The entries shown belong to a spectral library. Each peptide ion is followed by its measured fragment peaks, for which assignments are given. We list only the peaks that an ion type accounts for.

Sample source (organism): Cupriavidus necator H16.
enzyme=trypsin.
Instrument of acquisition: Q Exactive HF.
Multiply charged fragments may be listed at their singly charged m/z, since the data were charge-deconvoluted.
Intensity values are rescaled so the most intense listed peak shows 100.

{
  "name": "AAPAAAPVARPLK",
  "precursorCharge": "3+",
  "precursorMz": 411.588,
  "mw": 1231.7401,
  "mz": [141.102,780.509,115.087,169.098,143.082,240.134,311.171,129.102,584.390,130.086,147.113,169.133,683.454,283.176,197.128,408.223,851.546,214.118,922.589,424.264],
  "intensity": [100,98,87,84,78,64,42,41,35,34,31,23,17,16,8,8,7,7,6,6],
  "label": ["AP-CO internal","y7","a2","AP internal","b2","b3","b4","y1-H2O","y5","y1-NH3","y1","PV-CO internal","y6","a4","PV internal","PAAAP internal","y8","AAA internal","y9","PVAR internal"]
}
Posterior probability: 99%